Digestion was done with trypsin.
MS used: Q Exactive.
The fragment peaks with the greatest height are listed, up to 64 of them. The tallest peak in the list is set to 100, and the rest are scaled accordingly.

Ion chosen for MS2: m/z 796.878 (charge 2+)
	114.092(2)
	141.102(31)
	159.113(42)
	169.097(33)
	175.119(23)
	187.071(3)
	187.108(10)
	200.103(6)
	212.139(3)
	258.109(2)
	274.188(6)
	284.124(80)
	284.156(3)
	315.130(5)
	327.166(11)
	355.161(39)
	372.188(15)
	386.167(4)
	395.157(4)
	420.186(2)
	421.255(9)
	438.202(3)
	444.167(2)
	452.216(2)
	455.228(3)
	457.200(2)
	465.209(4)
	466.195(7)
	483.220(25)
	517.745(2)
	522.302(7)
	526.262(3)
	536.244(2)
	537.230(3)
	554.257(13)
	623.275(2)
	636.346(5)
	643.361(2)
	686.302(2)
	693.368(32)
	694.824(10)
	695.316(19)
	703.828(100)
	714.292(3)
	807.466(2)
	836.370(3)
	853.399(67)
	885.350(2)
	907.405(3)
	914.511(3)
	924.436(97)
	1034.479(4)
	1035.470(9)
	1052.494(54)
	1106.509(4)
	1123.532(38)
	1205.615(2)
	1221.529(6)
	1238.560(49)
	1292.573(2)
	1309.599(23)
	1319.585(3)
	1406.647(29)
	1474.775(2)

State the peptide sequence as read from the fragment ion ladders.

With m/z 796.878 and charge 2+, the precursor has a neutral mass of 1591.741 Da.

For the y series, read from the C-terminus and start from water plus a proton (19.018):
y1 175.119: +156.101 = R
y2 274.188: +99.069 = V
y3 421.255: +147.067 = F
y4 522.302: +101.047 = T
y5 636.346: +114.044 = N
y6 693.368: +57.022 = G
y7 853.399: +160.031 = C(+57.02)
y8 924.436: +71.037 = A
y9 1052.494: +128.058 = Q
y10 1123.532: +71.038 = A
y11 1238.560: +115.028 = D
y12 1309.599: +71.039 = A
y13 1406.647: +97.048 = P
Step from the final y ion to the whole peptide (MH+): 186.10 = a gap, perhaps S + V

What the steps support is <gap 186.10>PADAQAC[+57.0215]GNTFVR; they leave the rest open.

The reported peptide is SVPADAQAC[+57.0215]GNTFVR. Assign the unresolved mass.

The gap of 186.10 is SV, calculated 186.100.
The whole peptide comes to 1591.741 Da, against 1591.741 measured.

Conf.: very high, 99%
Fragment annotation: {"175.119": "y1 +R", "274.188": "y2 +V", "421.255": "y3 +F", "522.302": "y4 +T", "636.346": "y5 +N", "693.368": "y6 +G", "853.399": "y7 +C[+57.0215]", "924.436": "y8 +A", "1052.494": "y9 +Q", "1123.532": "y10 +A", "1238.560": "y11 +D", "1309.599": "y12 +A", "1406.647": "y13 +P", "703.828": "y13(2+)", "187.108": "b2 +SV", "836.370": "y7-17", "907.405": "y8-17", "1034.479": "y9-18", "1035.470": "y9-17", "517.745": "y9-18(2+)", "1106.509": "y10-17", "1221.529": "y11-17", "1292.573": "y12-17", "694.824": "y13-18(2+)", "695.316": "y13-17(2+)", "169.097": "b2-18", "452.216": "b5-18", "159.113": "a2", "187.071": "AD internal", "200.103": "AQ internal", "258.109": "ADA internal", "284.124": "PAD internal", "315.130": "DAQ internal", "355.161": "PADA internal", "386.167": "ADAQ internal", "420.186": "GNTF internal", "483.220": "PADAQ internal", "554.257": "PADAQA internal"}